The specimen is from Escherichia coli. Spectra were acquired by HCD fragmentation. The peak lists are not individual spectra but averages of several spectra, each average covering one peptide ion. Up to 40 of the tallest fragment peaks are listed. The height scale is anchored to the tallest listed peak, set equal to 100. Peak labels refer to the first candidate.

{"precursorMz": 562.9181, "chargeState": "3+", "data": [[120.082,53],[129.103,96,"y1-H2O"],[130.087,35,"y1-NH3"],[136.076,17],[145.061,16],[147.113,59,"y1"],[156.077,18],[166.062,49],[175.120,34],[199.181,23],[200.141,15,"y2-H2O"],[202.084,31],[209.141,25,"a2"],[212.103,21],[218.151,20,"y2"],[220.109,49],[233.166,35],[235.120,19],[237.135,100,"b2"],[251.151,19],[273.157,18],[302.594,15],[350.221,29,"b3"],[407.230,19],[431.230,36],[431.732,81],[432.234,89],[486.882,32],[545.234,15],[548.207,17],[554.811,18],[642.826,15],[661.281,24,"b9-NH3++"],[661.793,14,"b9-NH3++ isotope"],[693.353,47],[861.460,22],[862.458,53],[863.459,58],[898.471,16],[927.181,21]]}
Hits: {"VHLITC[Glutathione]HNDMAK": "strong"}
Modifications: glutathionylation on C6 | Elemental formula: C68H111N21O23S3 | Monoisotopic mass: 1685.7324 Da | Intensity explained: 30% | Bonds covered: 4 of 11 | Taxon: Escherichia coli | Residues whose order the peaks leave open: V1-H2, I4-M10